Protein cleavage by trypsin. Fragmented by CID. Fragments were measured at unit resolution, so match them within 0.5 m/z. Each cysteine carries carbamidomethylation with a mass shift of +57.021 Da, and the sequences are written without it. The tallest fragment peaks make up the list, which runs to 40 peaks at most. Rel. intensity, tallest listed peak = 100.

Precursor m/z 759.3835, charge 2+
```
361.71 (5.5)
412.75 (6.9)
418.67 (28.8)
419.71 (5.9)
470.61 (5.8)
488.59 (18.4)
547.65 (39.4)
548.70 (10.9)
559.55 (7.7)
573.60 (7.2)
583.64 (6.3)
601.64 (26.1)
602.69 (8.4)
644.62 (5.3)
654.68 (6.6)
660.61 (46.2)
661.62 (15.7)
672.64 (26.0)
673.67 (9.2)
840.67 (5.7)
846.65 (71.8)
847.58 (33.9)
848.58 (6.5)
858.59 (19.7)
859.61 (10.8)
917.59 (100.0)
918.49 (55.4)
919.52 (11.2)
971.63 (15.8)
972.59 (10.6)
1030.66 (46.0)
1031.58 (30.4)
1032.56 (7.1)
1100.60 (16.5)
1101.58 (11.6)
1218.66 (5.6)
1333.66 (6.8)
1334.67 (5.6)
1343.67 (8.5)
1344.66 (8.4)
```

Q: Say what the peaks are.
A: y3 = 418.67, y4 = 547.65, y5 = 660.61, y6 = 846.65, y7 = 917.59, y8 = 1030.66, y10 = 1218.66, y11 = 1333.66, b5 = 488.59, b6 = 601.64, b7 = 672.64, b8 = 858.59, b9 = 971.63, b10 = 1100.60, b12 = 1343.67, b5-H2O = 470.61, b6-H2O = 583.64, b7-H2O = 654.68, b8-H2O = 840.67, a6 = 573.60, a7 = 644.62, y3 isotope = 419.71, y4 isotope = 548.70, b6 isotope = 602.69, y5 isotope = 661.62, b7 isotope = 673.67, y6 isotope = 847.58, b8 isotope = 859.61, y7 isotope = 918.49, b9 isotope = 972.59, y8 isotope = 1031.58, b10 isotope = 1101.58, y11 isotope = 1334.67, b12 isotope = 1344.66

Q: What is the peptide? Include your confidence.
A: LADGMIAWIEGWR, probability 0.99

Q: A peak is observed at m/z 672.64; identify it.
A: The ion b7 gives the peak at m/z 672.64; it corresponds to the first 7 residues (LADGMIA), charge 1+.